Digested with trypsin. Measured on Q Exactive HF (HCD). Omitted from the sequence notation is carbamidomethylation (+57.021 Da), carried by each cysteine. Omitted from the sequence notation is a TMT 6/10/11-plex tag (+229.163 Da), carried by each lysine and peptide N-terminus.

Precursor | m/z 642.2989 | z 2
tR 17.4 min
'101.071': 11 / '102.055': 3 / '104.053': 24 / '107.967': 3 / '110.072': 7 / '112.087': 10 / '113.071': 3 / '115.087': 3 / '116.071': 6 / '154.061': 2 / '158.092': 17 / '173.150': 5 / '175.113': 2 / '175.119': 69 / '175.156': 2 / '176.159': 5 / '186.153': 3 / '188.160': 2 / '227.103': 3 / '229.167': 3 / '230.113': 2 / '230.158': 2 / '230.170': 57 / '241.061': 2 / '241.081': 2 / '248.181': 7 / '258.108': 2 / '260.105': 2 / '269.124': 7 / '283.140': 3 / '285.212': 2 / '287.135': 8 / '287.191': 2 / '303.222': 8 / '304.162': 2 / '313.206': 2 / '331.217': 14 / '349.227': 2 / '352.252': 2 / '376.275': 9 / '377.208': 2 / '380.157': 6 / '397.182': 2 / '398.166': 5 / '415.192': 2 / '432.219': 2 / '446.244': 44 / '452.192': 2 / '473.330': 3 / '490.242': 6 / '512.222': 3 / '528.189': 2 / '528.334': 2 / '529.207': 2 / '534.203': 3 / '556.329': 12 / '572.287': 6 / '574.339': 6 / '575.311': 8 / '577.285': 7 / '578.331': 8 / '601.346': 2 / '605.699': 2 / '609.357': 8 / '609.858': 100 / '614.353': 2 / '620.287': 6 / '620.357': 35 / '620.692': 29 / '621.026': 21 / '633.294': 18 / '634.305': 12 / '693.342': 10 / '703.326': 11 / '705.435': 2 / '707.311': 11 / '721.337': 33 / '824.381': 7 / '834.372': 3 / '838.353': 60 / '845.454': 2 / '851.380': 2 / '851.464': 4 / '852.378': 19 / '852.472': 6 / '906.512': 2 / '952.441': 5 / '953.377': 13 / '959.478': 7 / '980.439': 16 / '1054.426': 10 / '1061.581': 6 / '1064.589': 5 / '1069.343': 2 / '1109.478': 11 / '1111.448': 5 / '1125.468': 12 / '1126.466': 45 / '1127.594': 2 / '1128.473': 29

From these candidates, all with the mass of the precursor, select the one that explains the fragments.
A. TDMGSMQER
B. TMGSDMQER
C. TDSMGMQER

(A)
Number of matched b and y ions: 14 for A, 9 for B and 12 for C.

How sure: very strong, 99%
Marked peaks:
| m/z | ion |
|---|---|
| 175.119 | y1 |
| 838.353 | y7 |
| 230.170 | whole tag |
| 446.244 | b2 |
| 721.337 | b5 |
| 104.053 | M immonium |
| 852.378 | b6 |
| 633.294 | precursor-H2O(2+) |
| 158.092 | y1-NH3 |
| 980.439 | b7 |
| 331.217 | b1 |
| 953.377 | y8 |
| 634.305 | b4 |
| 101.071 | Q immonium |
| 703.326 | b5-H2O |
| 1109.478 | b8 |
| 707.311 | y6 |
| 112.087 | R-NH3 immonium |
| 693.342 | a5 |
| 303.222 | a1 |
| 287.135 | y2-NH3 |
| 824.381 | a6 |
| 577.285 | b3 |
| 952.441 | a7 |
| 834.372 | b6-H2O |
| 102.055 | E immonium |
| 415.192 | y3-NH3 |
| 304.162 | y2 |
| 432.219 | y3 |